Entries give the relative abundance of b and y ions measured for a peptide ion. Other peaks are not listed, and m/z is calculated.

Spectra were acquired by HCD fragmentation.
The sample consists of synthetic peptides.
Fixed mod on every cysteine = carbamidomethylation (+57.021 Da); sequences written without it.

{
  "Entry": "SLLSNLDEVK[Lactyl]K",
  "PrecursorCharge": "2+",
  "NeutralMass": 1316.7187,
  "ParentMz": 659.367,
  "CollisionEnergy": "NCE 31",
  "mz": [147.113, 201.123, 314.207, 347.229, 401.239, 446.297, 515.282, 559.309, 575.340, 628.366, 690.367, 743.393, 803.451, 872.436, 917.494, 1004.526, 1117.610, 1230.694],
  "y": [0.210, 1.000, 0.106, 0.286, 0.055, 0.141, 0.026, 0.058, 0.192, 0.058, 0.270, 0.076, 0.195, 0.023, 0.179, 0.444, 0.222, 0.003],
  "ion": ["y1", "b2", "b3", "y2", "b4", "y3", "b5", "y9(2+)", "y4", "b6", "y5", "b7", "y6", "b8", "y7", "y8", "y9", "y10"]
}

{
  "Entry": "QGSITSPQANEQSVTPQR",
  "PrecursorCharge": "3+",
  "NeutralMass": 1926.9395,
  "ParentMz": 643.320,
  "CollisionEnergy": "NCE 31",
  "mz": [175.119, 186.087, 200.619, 273.119, 344.193, 386.203, 400.230, 487.251, 501.278, 529.765, 574.283, 629.313, 671.336, 677.839, 687.378, 815.437, 828.421, 870.432, 900.448, 944.480, 1058.522, 1129.560],
  "y": [0.631, 0.293, 0.155, 0.137, 0.049, 0.949, 1.000, 0.099, 0.700, 0.035, 0.071, 0.020, 0.034, 0.189, 0.767, 0.440, 0.156, 0.089, 0.061, 0.166, 0.078, 0.068],
  "ion": ["y1", "b2", "y3(2+)", "b3", "y6(2+)", "b4", "y3", "b5", "y4", "y9(2+)", "b6", "y11(2+)", "b7", "y12(2+)", "y6", "y7", "y15(2+)", "b9", "y17(2+)", "y8", "y9", "y10"]
}

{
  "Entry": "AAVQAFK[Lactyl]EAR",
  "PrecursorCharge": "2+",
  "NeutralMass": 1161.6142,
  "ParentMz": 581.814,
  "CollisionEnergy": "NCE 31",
  "mz": [143.081, 175.119, 242.150, 246.156, 361.695, 370.208, 375.199, 397.214, 441.246, 461.243, 510.777, 546.296, 575.315, 722.383, 793.420, 921.479, 1020.547],
  "y": [0.323, 0.218, 0.160, 0.190, 0.048, 0.047, 0.167, 0.045, 0.059, 0.049, 0.005, 0.042, 0.257, 0.604, 1.000, 0.625, 0.130],
  "ion": ["b2", "y1", "b3", "y2", "y5(2+)", "b4", "y3", "y6(2+)", "b5", "y7(2+)", "y8(2+)", "y9(2+)", "y4", "y5", "y6", "y7", "y8"]
}